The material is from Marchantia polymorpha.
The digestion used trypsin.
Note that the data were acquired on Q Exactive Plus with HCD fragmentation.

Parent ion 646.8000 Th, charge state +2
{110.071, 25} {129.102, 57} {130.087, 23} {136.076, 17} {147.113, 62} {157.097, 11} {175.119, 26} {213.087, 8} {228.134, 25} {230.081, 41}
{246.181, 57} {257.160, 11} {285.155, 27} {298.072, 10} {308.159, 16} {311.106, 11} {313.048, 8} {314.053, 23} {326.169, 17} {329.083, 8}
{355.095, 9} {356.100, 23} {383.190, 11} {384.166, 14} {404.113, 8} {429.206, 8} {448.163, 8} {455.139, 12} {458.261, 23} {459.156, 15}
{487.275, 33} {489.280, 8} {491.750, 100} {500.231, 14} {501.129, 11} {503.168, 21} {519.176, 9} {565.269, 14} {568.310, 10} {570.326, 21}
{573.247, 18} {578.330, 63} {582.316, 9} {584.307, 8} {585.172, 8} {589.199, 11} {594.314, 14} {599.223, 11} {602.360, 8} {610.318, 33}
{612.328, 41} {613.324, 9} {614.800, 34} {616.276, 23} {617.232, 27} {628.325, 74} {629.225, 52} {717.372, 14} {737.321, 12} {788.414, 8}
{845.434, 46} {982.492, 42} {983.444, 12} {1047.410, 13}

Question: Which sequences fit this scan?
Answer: YM(+15.99)HGAATSPDVK (confidence 99%)

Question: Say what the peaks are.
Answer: 147.113 [y1 +K]; 246.181 [y2 +V]; 458.261 [y4 +PD]; 717.372 [y7 +ATS]; 788.414 [y8 +A]; 845.434 [y9 +G]; 982.492 [y10 +H]; 491.750 [y10++]; 565.269 [y11++ +M(+15.99)]; 311.106 [b2 +YM(+15.99)]; 448.163 [b3 +H]; 1047.410 [b10]; 129.102 [y1-H2O]; 130.087 [y1-NH3]; 628.325 [y6-H2O]; 384.166 [b3-CH4SO]; 614.800 [precursor-CH4SO++]; 110.071 [H immonium]; 136.076 [Y immonium]